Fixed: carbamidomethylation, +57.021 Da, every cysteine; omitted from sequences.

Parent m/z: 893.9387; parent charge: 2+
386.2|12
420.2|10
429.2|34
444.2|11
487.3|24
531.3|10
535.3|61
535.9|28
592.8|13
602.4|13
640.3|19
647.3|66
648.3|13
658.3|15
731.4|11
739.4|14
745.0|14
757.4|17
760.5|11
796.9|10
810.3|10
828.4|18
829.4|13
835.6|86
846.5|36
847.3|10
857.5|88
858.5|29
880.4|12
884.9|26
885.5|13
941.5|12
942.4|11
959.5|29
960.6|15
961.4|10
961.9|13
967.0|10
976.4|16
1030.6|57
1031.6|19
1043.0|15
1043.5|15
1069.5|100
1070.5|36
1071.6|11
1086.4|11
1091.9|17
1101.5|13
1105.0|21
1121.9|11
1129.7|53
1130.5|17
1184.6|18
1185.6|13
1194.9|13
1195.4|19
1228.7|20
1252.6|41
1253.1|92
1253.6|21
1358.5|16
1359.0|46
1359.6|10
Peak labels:
mz,ion
386.2,y3-NH3
531.3,y4
602.4,y5
640.3,b7-H2O
658.3,b7
731.4,y6
739.4,b8-H2O
757.4,b8
810.3,b9-H2O
828.4,b9
835.6,y16-H2O^2+
846.5,y7
847.3,y7 M+1
884.9,prec-H2O^2+
941.5,b10
959.5,y8
960.6,y8 M+1
1030.6,y9
1031.6,y9 M+1
1129.7,y10
1130.5,y10 M+1
1228.7,y11
Matches:
#1 VDDAGTVVALDEAQVER (99%)
Chemical formula: C74H123N21O30
Precursor error: -6.5 ppm
Bond coverage: 8 of 16
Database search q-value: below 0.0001
Protein: Bromo domain-containing protein (AB1Y20_020701, A0AB34JYT2)
Residues: 150-166
Organism: Prymnesium parvum
Order not fixed by the main ion series: V1-T6, Q14-R17

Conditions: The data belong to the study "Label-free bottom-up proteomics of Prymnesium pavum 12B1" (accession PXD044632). Source organism: Prymnesium parvum. Digestion of the proteins employed trypsin. For these measurements the instrument was Orbitrap Fusion and fragmentation was done by CID. Fragments were measured at unit resolution, so match them within 0.5 m/z.